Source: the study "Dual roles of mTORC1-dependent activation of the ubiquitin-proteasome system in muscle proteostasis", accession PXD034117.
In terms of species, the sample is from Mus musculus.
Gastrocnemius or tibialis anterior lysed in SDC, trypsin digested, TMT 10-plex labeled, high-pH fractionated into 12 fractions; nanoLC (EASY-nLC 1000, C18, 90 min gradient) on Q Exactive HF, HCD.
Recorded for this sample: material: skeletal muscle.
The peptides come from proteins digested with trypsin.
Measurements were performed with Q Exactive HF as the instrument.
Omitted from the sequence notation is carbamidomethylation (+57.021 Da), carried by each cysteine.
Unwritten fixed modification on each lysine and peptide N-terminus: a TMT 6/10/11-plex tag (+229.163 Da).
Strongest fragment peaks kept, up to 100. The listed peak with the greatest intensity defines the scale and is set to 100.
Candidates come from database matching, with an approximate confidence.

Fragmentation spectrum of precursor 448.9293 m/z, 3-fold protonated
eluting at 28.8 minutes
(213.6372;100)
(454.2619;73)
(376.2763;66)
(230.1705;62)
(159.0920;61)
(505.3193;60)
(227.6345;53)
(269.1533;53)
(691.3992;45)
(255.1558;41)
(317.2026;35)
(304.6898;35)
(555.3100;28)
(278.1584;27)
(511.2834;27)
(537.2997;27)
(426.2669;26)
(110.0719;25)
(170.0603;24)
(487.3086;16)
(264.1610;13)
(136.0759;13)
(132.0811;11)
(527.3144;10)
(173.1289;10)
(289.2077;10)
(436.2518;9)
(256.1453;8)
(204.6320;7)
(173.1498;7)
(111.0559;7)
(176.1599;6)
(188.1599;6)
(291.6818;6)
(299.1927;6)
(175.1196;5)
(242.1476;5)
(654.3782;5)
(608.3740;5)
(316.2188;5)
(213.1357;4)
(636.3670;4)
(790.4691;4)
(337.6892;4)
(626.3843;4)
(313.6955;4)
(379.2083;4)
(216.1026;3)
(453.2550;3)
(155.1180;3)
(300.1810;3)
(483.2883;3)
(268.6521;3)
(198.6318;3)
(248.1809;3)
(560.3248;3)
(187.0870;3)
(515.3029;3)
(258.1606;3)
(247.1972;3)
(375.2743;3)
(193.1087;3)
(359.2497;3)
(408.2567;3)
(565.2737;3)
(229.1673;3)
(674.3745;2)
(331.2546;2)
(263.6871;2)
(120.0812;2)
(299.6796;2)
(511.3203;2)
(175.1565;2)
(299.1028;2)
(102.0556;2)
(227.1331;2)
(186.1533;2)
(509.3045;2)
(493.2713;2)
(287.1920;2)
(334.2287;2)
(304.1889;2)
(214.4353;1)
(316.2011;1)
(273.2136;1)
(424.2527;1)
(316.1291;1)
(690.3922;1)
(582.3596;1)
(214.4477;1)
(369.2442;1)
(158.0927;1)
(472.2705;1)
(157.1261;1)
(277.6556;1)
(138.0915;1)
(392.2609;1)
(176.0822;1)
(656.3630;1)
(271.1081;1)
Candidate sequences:
#1 SHTVWEK: 0.99
Elemental formula: C56[13C]8H99N13[15N]2O16
Calculated monoisotopic mass: 1343.7603 Da
Precursor error: +4.3 ppm
Intensity explained: 62%
Bonds covered: 6 of 6
From protein: Myomesin-1 (Myom1, Q62234)
Protein positions: 266-272
Residues the ladder does not order: none
Ions assigned:
mz,ion
454.2619,b2
376.2763,y1
230.1705,whole tag
159.0920,imm(W)
505.3193,y2
227.6345,b2^2
269.1533,b3-18^2
691.3992,y3
317.2026,b1
555.3100,b3
278.1584,b3^2
537.2997,b3-18
426.2669,a2
110.0719,imm(H)
487.3086,y2-18
264.1610,y4^3
527.3144,a3
289.2077,a1
436.2518,b2-18
654.3782,b4
636.3670,b4-18
790.4691,y4
337.6892,y3-17^2
626.3843,a4
359.2497,y1-17
674.3745,y3-17
102.0556,imm(E)
316.1291,internal-WE